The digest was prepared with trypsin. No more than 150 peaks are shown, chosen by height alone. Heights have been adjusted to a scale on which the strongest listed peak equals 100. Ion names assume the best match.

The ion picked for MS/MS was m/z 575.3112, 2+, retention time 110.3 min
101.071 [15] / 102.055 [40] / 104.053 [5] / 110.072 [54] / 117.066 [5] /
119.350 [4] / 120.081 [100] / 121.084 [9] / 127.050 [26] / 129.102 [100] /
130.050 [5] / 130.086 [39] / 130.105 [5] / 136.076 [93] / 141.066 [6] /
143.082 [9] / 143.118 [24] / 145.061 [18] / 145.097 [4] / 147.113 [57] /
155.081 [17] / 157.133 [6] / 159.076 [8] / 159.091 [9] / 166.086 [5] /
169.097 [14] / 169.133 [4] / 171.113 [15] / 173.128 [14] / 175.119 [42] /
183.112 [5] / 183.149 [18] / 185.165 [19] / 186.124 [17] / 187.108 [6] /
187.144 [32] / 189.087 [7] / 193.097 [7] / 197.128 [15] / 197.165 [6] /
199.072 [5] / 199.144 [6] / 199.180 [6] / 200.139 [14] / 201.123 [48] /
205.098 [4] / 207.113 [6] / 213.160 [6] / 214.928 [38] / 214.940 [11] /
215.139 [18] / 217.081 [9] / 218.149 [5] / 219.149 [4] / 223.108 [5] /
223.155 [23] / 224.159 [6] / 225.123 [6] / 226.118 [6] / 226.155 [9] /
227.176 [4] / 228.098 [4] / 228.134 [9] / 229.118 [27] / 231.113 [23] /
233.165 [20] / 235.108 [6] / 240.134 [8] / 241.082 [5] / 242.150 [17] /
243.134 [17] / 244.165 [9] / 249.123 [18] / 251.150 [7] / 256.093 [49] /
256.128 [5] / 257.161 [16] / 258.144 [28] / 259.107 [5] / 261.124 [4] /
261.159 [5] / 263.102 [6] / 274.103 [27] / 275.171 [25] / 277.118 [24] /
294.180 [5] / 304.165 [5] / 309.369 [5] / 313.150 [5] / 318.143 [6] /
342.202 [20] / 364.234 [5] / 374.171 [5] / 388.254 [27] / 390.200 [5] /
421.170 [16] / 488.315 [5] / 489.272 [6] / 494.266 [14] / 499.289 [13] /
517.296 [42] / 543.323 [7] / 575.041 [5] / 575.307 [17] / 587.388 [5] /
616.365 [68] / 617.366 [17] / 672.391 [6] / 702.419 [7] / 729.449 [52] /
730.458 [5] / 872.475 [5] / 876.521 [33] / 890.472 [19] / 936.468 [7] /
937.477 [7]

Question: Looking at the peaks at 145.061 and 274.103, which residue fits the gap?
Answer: The gap equals 129.042 and corresponds to glutamate (E), which has a residue mass of 129.043.

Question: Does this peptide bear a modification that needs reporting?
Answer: No, there is none to report.

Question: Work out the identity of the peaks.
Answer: 101.071 Q immonium, 102.055 E immonium, 117.066 a(2), 120.081 F immonium, 121.084 F immonium iso1, 127.050 b(2)-H2O, 129.102 y(1)-H2O, 130.086 y(1)-NH3, 130.105 y(1)-H2O iso1, 145.061 b(2), 147.113 y(1), 256.093 b(3)-H2O, 257.161 y(2)-H2O, 258.144 y(2)-NH3, 274.103 b(3), 275.171 y(2), 342.202 int IVE, 388.254 y(3), 390.200 int EFI, 421.170 b(4), 489.272 int EFIV, 499.289 y(4)-H2O, 517.296 y(4), 575.307 precursor 2+, 616.365 y(5), 617.366 y(5) iso1, 729.449 y(6), 730.458 y(6) iso1, 876.521 y(7)

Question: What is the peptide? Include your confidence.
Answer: GSEFIVELQK
Confidence: 99%

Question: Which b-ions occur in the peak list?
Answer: b2, b3 and b4.

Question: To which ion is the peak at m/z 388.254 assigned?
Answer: m/z 388.254 is y(3): the last 3 residues (LQK), charge 1+.

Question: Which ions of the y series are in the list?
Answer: y1, y2, y3, y4, y5, y6 and y7.

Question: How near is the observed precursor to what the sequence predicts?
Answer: The theoretical value, m/z 575.3111, yields a relative error of +0.1 ppm.